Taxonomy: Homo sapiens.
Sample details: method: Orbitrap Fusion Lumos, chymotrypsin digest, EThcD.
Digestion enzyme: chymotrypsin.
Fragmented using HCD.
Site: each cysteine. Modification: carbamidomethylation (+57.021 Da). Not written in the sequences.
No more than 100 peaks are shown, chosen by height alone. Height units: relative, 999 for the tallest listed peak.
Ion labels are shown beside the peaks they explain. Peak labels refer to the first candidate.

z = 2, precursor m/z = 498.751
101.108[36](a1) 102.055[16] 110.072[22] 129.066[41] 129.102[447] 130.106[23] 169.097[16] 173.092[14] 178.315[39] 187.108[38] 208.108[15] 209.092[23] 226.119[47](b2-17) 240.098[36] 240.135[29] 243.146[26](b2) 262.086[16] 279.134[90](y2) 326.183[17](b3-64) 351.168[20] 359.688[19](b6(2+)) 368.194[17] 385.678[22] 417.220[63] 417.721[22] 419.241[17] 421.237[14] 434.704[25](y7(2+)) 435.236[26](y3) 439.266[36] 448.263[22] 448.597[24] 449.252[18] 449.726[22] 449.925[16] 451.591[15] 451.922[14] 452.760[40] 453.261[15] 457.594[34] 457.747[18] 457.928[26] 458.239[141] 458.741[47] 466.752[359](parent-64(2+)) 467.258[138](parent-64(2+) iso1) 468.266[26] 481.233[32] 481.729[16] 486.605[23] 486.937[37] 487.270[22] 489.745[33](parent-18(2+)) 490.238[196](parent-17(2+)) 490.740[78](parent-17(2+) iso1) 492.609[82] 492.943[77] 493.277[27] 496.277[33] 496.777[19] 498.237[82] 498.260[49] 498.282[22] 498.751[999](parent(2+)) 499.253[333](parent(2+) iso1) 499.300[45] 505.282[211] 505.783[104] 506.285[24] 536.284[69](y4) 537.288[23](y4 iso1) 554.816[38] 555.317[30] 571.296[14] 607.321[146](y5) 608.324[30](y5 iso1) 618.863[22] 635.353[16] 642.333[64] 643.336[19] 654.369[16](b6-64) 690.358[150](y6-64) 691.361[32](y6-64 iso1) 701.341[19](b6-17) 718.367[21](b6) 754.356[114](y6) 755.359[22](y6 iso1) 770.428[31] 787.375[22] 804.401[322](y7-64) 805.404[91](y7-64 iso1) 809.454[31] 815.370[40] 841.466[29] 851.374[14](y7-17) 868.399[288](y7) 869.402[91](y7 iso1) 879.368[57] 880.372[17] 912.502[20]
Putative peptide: KNM[Oxidation]ATRPY
Estimated confidence: firm, 99%
Modifications: oxidation on M3
Calculated monoisotopic mass: 995.4859 Da
Matched intensity: 58%
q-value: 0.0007